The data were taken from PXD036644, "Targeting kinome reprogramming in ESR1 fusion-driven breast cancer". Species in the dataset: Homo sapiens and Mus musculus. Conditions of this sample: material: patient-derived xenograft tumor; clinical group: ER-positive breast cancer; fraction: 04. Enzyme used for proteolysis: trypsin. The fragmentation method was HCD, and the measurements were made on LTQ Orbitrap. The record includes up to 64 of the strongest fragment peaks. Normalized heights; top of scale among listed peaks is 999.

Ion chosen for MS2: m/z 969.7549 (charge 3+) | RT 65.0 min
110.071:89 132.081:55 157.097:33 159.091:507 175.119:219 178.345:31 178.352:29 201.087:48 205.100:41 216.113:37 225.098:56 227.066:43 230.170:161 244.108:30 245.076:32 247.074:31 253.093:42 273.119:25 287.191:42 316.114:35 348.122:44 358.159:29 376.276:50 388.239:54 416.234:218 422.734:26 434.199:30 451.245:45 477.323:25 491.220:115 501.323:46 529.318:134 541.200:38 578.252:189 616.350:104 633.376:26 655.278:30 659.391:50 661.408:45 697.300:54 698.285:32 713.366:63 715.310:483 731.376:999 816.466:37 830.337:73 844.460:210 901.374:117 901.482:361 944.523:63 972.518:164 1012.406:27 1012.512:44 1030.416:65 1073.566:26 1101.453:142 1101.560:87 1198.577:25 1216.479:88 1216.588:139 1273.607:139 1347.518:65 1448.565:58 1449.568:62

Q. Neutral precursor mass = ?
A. 2906.243 Da, i.e. (m/z − 1.00728) × 3.

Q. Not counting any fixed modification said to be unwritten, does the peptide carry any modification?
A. Yes. Reportable: a TMT 6/10/11-plex tag on the N-terminus.

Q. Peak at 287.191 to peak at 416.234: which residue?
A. The gap amounts to 129.043; the matching residue is glutamate (E) at residue mass 129.043.

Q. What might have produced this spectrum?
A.
- (tmt)-GELSDLGAEDGWTMDAEADHSGGSDR - confident, 99%

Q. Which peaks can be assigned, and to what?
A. 110.071 -> immonium H, 159.091 -> immonium W, 175.119 -> y_1, 201.087 -> internal AE, 216.113 -> internal GW-CO, 225.098 -> internal HS, 227.066 -> internal ED-H2O, 230.170 -> tag ion, 244.108 -> internal GW, 245.076 -> internal ED, 247.074 -> internal MD, 253.093 -> internal DH, 273.119 -> y_2-NH3, 287.191 -> b_1, 316.114 -> internal AED, 348.122 -> internal TMD, 358.159 -> y_7^2+, 388.239 -> a_2, 416.234 -> b_2, 434.199 -> y_4, 491.220 -> y_5, 501.323 -> a_3, 529.318 -> b_3, 578.252 -> y_6, 616.350 -> b_4, 697.300 -> y_7-H2O, 698.285 -> y_7-NH3, 713.366 -> b_5-H2O, 715.310 -> y_7, 731.376 -> b_5, 816.466 -> a_6, 830.337 -> y_8, 844.460 -> b_6, 901.374 -> y_9, 901.482 -> b_7, 944.523 -> a_8, 972.518 -> b_8, 1012.406 -> y_10-H2O, 1030.416 -> y_10, 1073.566 -> a_9, 1101.453 -> y_11, 1101.560 -> b_9, 1198.577 -> b_10-H2O, 1216.479 -> y_12, 1216.588 -> b_10, 1273.607 -> b_11, 1347.518 -> y_13, 1448.565 -> y_14, 1449.568 -> y_14 iso1